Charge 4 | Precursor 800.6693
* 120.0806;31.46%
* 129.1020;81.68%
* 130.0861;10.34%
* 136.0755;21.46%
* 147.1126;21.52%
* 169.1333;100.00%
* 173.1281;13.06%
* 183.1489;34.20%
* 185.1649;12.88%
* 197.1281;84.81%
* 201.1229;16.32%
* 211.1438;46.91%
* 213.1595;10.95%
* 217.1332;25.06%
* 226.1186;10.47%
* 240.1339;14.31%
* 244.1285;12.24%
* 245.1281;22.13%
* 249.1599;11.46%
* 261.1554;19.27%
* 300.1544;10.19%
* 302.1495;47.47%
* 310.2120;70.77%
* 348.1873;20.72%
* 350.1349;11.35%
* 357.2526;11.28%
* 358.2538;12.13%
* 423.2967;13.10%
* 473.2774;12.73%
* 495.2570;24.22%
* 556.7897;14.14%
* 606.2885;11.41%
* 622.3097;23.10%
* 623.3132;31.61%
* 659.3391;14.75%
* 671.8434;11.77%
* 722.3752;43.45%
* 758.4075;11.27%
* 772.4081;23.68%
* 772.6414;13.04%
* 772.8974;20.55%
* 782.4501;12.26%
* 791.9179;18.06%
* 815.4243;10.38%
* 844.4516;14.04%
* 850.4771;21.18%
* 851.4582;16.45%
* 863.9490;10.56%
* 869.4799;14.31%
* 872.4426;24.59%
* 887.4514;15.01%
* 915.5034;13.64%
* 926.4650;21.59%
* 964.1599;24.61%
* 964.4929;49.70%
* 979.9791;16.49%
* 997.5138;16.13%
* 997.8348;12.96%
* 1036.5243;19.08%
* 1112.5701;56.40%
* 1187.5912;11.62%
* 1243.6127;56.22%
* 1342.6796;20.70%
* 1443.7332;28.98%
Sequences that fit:
* IPVLYGEVEKLEESAVTVMFDKVQFSNK [99%]
Precursor mass error: -1.3 ppm
Share of listed intensity explained: 73%
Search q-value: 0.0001
Protein match: Methionine adenosyltransferase 2 subunit beta (Mat2b, Q99LB6)
Position in protein: 182-209
Observed mass: 3198.648 Da
Stretches of unproven order: I1-P2, Y5-K10, E12-V16, F20-D21
Assigned peaks:
120.08	immonium F
129.10	y1-H2O
130.09	y1-NH3
136.08	immonium Y
147.11	y1
169.13	internal-PV-CO
173.13	internal-VT-CO
183.15	a2
185.16	internal-VL-CO
197.13	internal-PV
201.12	internal-VT
211.14	b2
213.16	internal-VL
244.13	y2-NH3
261.16	y2
310.21	b3
348.19	y3
350.13	internal-YGE
423.30	b4
473.28	internal-PVLY
495.26	y4
556.79	y9++
606.29	y5-NH3
622.31	y10++
623.31	y5
659.34	internal-PVLYGE
671.84	y11++
722.38	y6
850.48	y7
926.47	y24+++
964.16	y25+++
964.49	y25+++ iso1
979.98	y17++
1036.52	y18++
1112.57	y9
1243.61	y10
1342.68	y11
1443.73	y12

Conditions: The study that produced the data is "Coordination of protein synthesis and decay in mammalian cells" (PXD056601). The sample under study is from Mus musculus. For digestion, trypsin was used. Recorded with HCD fragmentation (instrument: Orbitrap Exploris 480).